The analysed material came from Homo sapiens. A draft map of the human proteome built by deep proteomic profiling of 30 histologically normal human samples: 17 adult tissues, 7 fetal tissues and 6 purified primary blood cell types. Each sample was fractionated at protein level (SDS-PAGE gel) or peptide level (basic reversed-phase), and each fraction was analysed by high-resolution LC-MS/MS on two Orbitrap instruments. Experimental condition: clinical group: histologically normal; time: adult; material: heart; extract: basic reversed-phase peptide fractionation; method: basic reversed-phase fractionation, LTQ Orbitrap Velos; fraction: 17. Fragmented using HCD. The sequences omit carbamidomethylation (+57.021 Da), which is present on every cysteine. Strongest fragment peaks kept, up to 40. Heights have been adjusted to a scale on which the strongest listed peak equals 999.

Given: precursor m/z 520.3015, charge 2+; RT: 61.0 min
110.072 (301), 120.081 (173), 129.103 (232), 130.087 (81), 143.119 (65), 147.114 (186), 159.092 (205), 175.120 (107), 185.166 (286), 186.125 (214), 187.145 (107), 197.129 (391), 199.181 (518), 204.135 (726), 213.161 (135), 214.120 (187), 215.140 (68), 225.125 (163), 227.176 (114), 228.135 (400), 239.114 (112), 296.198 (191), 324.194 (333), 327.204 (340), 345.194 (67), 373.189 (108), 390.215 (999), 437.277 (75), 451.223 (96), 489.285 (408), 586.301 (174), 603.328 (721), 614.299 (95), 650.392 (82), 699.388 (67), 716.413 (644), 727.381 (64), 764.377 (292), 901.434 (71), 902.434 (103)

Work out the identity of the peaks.
y1+ 147.114
y2+ 204.135
y3+ 390.215
y4+ 489.285
y5+ 603.328
y6+ 716.413
b2+ 225.125
b3+ 324.194
b4+ 437.277
b6+ 650.392
y1-H2O+ 129.103
y1-NH3+ 130.087
y2-H2O+ 186.125
y3-NH3+ 373.189
y5-NH3+ 586.301
y6-NH3+ 699.388
a2+ 197.129
a3+ 296.198
int(LV-CO) 185.166
int(LV) 213.161
int(NV) 214.120
int(LN) 228.135
int(VLN) 327.204
W immonium 159.092

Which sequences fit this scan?
[Gln->pyro-Glu]-QLVLNVWGK - 99%

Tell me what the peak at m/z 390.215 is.
The identity of the m/z 390.215 peak is y3+: the last 3 residues (WGK), charge 1+.

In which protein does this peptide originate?
Myoglobin (MB, P02144), residues 9 to 17.

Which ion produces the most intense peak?
m/z 390.215 is identified as y3+, representing the last 3 residues (WGK), charge 1+.